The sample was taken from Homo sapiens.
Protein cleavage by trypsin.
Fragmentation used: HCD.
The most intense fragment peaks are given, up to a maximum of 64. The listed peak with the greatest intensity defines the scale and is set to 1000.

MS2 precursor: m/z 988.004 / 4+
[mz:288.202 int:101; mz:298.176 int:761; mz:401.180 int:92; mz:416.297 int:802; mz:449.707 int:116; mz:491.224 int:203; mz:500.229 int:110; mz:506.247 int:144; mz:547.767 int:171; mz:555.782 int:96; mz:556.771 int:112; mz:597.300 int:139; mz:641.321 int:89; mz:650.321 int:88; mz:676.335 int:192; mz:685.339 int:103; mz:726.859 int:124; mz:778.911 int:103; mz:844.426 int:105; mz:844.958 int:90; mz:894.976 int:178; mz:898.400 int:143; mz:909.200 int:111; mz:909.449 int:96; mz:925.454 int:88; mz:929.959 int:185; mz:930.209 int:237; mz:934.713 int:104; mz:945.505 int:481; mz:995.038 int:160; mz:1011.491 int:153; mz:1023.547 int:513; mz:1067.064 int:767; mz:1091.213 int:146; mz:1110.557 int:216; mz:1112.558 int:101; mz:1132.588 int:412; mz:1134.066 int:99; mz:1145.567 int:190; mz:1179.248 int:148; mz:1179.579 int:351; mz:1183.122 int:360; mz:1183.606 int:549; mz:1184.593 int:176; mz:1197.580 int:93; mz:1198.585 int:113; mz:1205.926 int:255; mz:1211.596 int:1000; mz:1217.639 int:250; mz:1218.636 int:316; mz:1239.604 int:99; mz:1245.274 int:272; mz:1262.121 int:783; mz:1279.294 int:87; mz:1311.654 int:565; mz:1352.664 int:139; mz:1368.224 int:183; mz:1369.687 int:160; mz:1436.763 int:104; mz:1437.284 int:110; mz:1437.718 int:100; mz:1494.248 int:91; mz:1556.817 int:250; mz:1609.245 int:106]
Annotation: y3 416.297, y15(2+) 894.976, y16(2+) 945.505, y17(2+) 995.038, y18(2+) 1023.547, y19(2+) 1067.064, y20(2+) 1132.588, y21(2+) 1183.122, y22(2+) 1218.636, y23(2+) 1262.121, y24(2+) 1311.654, y25(2+) 1368.224, y26(2+) 1436.763, y27(2+) 1494.248, y32(3+) 1179.579, y35(3+) 1279.294, b3-H2O 298.176
Candidates, best first:
1. LTTPTYGDLN(deam)HLVSATMSGVTTC(cam)LRFPGQLNADLRK (weak)
2. LTTPTYGDLNHLVSATMSGVTTC(cam)LRFPGQLNADLRK as its M+1 isotope (very weak)
Measured neutral mass: 3947.987 Da